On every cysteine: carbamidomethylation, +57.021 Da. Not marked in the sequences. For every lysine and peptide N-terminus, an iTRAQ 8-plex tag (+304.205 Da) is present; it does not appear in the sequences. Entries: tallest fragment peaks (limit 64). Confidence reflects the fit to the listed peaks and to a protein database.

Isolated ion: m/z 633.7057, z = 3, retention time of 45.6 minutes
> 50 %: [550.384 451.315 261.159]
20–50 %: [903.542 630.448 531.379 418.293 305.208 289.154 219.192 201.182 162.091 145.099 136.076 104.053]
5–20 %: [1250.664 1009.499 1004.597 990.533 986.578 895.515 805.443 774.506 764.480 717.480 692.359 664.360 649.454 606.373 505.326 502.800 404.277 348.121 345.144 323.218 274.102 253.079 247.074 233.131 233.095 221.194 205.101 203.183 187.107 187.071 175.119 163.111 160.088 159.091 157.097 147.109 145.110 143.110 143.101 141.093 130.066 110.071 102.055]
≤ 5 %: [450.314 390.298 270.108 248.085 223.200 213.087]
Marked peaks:
ion	m/z
y1	451.315
y2	550.384
y3	649.454
y4	764.480
y5	895.515
b1	418.293
b2	531.379
b3	630.448
b4	717.480
b5	774.506
b6	903.542
b7	1004.597
b9	1250.664
b7-H2O	986.578
a1	390.298
int(GE)	187.071
int(VS)	187.107
int(TM-CO)	205.101
int(TM)	233.095
int(MD)	247.074
int(SGE)	274.102
int(TMD)	348.121
immonium E	102.055
immonium M	104.053
Best match: LLVSGETMDVVK
Match confidence: 99%
Formula: C70[13C]14H147N19[15N]2O25S | Calculated monoisotopic mass: 1898.1008 Da | Share of listed intensity explained: 50% | Backbone bonds with an ion: 11 of 11 | Protein match: AP-2 complex subunit alpha (C7M84_007735, A0A423TBL1) | Location: 12-23 | Species: Penaeus vannamei

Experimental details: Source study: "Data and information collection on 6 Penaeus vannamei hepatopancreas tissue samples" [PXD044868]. The sample comes from Penaeus vannamei. The sample: material: hepatopancreas; treatment: white spot syndrome virus infection; time: 12 h post infection. Protein cleavage by trypsin. Note that the instrument was Q Exactive HF.